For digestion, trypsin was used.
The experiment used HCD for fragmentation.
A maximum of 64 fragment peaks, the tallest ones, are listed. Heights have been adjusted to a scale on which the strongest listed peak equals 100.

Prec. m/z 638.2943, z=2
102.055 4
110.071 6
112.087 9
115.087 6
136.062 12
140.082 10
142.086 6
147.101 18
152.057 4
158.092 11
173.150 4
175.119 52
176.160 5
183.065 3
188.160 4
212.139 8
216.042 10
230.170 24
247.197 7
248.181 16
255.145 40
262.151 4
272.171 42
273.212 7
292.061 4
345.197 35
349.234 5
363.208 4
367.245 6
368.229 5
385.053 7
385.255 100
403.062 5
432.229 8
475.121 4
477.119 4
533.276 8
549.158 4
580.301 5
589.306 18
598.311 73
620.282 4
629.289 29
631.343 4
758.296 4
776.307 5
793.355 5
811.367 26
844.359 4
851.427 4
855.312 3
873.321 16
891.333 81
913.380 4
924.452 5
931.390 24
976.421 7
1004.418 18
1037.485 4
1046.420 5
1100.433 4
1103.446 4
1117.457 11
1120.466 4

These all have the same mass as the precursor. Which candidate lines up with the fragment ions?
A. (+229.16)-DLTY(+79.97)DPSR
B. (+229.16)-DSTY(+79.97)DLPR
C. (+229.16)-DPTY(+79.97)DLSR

Candidate B, (+229.16)-DSTY(+79.97)DLPR. Number of matched b and y ions: 4 for A, 11 for B and 4 for C.

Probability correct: 99%
What each peak is: immonium R-NH3 112.087 | y1-NH3 158.092 | y1 175.119 | immonium Y(ph) 216.042 | cleaved tag 230.170 | y2-NH3 255.145 | y2 272.171 | b1 345.197 | y3-H2O 367.245 | y3-NH3 368.229 | y3 385.255 | b2 432.229 | b3 533.276 | p-H3PO4 2+ 589.306 | p-H2O 2+ 629.289 | b4-H2O 758.296 | b4 776.307 | y6 844.359 | b5-H2O 873.321 | b5 891.333 | y7-H2O 913.380 | y7 931.390 | a6 976.421 | b6 1004.418